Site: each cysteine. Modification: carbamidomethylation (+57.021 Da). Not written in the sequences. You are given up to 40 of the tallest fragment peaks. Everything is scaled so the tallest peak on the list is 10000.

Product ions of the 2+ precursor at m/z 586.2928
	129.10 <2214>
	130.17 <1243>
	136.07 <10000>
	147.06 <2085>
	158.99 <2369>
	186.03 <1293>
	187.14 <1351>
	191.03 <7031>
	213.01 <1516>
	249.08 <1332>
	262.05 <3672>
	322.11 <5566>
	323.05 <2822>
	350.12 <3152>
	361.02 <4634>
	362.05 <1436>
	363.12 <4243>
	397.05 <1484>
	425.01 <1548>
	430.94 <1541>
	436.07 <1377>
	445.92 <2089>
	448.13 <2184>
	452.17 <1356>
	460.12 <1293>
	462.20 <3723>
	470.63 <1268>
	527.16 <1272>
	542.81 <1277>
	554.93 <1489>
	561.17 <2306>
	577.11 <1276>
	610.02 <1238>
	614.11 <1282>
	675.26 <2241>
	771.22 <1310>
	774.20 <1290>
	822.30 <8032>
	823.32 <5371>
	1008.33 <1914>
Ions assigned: y(7) at 822.30, a(2) at 322.11, y(7) iso1 at 823.32, y(3) at 363.12, y(4) at 462.20, y(2) at 262.05, b(2) at 350.12, immonium W at 158.99, y(5) at 561.17, y(6) at 675.26, y(1)-H2O at 129.10, y(1) at 147.06, b(8)-NH3 or y(8) at 1008.33, prec-H2O 2+ at 577.11
Possible sequences:
  YWFNVVTDK, high, 99%
Modified residues: none | Elemental formula: C57H78N12O15 | Share of listed intensity explained: 46% | Bond coverage: 7 of 8 | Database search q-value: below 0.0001 | Taxon: Trichodesmium erythraeum | Neutral mass: 1170.571 Da

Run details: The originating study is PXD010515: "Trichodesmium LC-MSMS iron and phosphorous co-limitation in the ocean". Derived from Trichodesmium erythraeum IMS101. Sample conditions: strain: IMS101. The proteins had been digested by trypsin. Measurements were performed with Orbitrap Fusion as the instrument. Low-resolution MS/MS; allow 0.5 m/z on fragment masses.